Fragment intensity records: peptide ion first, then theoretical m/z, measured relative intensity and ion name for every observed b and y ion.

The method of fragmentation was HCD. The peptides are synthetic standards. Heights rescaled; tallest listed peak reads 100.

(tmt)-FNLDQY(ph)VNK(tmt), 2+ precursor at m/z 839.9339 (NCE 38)
376.276	66 "y1"
377.239	62 "b1"
490.319	59 "y2"
491.282	63 "b2"
589.387	31 "y3"
604.366	29 "b3"
719.393	100 "b4"
832.417	20 "y4"
847.451	29 "b5"
960.475	10 "y5"
1075.502	14 "y6"
1090.481	12 "b6"
1188.586	6 "y7"
1189.549	13 "b7"
1302.629	5 "y8"
1303.592	11 "b8"

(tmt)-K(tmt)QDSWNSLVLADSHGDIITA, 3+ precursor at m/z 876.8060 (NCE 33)
191.103	12 "y2"
415.760	71 "b3^2+"
459.276	8 "b4^2+"
552.316	12 "b5^2+"
587.428	4 "b1"
609.338	33 "b6^2+"
652.854	58 "b7^2+"
709.396	75 "b8^2+"
726.378	12 "y7"
758.930	100 "b9^2+"
815.472	46 "b10^2+"
830.514	8 "b3"
850.990	21 "b11^2+"
908.504	67 "b12^2+"
952.020	25 "b13^2+"
1106.574	12 "b16^2+"
1112.558	8 "y11"
1163.116	4 "b17^2+"
1219.658	4 "b18^2+"
1304.700	4 "b7"

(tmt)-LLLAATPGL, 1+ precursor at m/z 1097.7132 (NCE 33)
286.176	12 "y3"
343.254	33 "b1"
387.224	4 "y4"
456.338	59 "b2"
569.422	70 "b3"
640.460	88 "b4"
711.497	100 "b5"
812.544	89 "b6"
966.619	2 "b8"